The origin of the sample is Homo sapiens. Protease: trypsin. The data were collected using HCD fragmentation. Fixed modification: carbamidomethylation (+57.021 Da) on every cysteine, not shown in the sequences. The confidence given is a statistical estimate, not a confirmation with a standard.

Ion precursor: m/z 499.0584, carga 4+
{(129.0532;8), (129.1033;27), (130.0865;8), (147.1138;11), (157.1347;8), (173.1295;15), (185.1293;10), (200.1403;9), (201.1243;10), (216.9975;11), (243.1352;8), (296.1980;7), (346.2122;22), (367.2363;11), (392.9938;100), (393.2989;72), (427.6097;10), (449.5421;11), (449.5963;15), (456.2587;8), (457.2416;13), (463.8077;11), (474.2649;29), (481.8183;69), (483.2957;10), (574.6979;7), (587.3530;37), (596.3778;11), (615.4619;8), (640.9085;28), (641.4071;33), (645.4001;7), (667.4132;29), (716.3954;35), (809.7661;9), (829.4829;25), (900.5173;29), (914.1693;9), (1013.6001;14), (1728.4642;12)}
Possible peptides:
* AKPSVLALSIIALEIQAQK	very strong
Calculated mass: 1992.1983 Da | Explained intensity: 43% | Backbone bonds with an ion: 13 of 18 | Taxon: Homo sapiens | Neutral mass: 1992.204 Da | Residues the ladder does not order: P3-V5, L8-I10, A17-Q18
Explained peaks: y1-H2O (129.1033) | y1-NH3 (130.0865) | y1 (147.1138) | b2 (200.1403) | y3 (346.2122) | y4-H2O (456.2587) | y4-NH3 (457.2416) | y4 (474.2649) | b5 (483.2957) | y5 (587.3530) | b6 (596.3778) | y18+++ (641.4071) | b7 (667.4132) | y6 (716.3954) | y7 (829.4829) | y8 (900.5173) | y9 (1013.6001)